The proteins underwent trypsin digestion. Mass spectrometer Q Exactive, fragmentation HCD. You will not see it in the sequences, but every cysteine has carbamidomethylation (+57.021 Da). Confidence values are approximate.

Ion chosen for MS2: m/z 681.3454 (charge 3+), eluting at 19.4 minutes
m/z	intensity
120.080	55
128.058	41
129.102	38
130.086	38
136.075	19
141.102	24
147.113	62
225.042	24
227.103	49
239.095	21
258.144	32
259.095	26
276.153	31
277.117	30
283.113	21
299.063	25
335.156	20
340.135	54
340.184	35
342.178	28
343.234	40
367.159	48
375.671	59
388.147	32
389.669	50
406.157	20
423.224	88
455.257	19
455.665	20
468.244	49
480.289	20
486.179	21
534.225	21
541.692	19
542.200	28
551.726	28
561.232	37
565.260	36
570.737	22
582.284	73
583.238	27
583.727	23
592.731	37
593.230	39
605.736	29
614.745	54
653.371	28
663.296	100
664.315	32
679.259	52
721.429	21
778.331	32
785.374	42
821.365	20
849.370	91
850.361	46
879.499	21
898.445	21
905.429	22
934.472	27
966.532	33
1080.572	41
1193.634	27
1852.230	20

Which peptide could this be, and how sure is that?
RNM[+15.9949]M[+15.9949]NVALNSGTLQHPVK
Probability correct: 99%

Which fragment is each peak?
147.113 is y1, 343.234 is y3, 480.289 is y4, 721.429 is y6, 879.499 is y8, 966.532 is y9, 1080.572 is y10, 283.113 is b4^2, 679.259 is b5, 340.135 is b5^2, 778.331 is b6, 389.669 is b6^2, 849.370 is b7, 129.102 is y1-H2O, 130.086 is y1-NH3, 934.472 is y17-H2O^2, 785.374 is b7-CH4SO

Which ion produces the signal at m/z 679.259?
Peak at m/z 679.259, assigned b5: the first 5 residues (RNMMN), charge 1+.

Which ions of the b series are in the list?
b4, b5, b6 and b7.

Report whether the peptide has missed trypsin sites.
1 found, after R1.